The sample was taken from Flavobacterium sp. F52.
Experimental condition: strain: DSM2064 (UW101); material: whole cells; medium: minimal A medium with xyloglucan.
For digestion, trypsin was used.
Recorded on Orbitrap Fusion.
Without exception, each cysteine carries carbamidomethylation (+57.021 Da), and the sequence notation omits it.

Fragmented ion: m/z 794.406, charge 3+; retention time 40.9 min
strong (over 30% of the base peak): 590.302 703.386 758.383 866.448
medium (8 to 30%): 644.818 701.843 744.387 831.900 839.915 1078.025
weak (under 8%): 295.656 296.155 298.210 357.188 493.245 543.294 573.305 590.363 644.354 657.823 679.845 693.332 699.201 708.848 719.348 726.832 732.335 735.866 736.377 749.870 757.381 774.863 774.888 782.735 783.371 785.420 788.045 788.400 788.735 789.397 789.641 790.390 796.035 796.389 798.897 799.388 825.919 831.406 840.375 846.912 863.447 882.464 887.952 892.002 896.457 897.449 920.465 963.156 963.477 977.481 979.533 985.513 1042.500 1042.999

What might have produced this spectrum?
LLAMNNKPSGFDNLYIPGFNR (confidence 0.99)

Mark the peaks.
y5++ (295.656) | b3 (298.210) | NNK internal (357.188) | y4 (493.245) | b5 (543.294) | y5 (590.302) | b12++ (644.818) | b13-NH3++ (693.332) | b13++ (701.843) | y6 (703.386) | b14-NH3++ (749.870) | b14++ (758.383) | prec-H2O+++ (788.400) | prec-NH3+++ (788.735) | y14++ (798.897) | b15-NH3++ (831.406) | b15++ (839.915) | y7 (866.448) | b16-NH3++ (887.952) | b16++ (896.457) | y8 (979.533) | y18++ (1042.500) | y18++ M+1 (1042.999) | y19++ (1078.025)

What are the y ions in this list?
y4, y5, y6, y7, y8, y14, y18 and y19.

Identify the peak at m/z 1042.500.
That peak, m/z 1042.500, is y18++: the last 18 residues (MNNKPSGFDNLYIPGFNR), charge 2+.

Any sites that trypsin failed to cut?
The peptide contains none.

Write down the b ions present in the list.
b3, b5, b12, b13, b14, b15 and b16.